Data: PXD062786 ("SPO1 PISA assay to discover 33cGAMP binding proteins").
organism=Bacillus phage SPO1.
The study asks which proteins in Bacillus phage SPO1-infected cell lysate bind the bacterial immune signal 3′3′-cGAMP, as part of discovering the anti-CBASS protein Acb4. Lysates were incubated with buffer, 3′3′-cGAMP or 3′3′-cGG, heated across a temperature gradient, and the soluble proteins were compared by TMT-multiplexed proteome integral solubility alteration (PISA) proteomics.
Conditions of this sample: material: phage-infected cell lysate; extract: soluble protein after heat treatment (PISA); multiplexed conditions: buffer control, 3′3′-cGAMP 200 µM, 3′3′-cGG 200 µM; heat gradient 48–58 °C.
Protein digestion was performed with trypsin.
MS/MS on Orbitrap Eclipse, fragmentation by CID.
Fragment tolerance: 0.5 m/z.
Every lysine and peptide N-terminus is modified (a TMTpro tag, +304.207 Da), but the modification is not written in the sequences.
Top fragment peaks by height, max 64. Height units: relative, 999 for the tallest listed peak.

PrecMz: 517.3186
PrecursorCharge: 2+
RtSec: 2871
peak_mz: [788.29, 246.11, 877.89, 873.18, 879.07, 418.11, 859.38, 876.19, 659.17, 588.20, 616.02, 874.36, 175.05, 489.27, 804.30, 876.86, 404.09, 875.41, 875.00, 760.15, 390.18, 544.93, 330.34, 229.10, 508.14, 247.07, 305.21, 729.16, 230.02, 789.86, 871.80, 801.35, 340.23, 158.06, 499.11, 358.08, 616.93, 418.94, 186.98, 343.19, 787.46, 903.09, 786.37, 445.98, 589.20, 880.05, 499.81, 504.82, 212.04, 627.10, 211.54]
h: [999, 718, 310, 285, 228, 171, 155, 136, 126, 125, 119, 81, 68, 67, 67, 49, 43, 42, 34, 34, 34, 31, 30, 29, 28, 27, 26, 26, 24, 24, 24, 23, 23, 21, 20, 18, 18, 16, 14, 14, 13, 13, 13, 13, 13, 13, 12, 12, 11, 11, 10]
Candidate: IAVAEAR (almost certain)
Modified residues: only the fixed ones; Mass error: -2.5 ppm; Bonds covered: 6 of 6; Measured neutral mass: 1032.623 Da; Stretches of unproven order: none
Fragment annotation: 788.29 = b5, 246.11 = y2, 418.11 = b1, 859.38 = b6, 659.17 = b4, 588.20 = b3, 616.02 = y6, 175.05 = y1, 489.27 = b2, 390.18 = a1, 229.10 = y2-NH3, 508.14 = parent-H2O++, 158.06 = y1-NH3, 616.93 = y6 isotope, 418.94 = b1 isotope, 589.20 = b3 isotope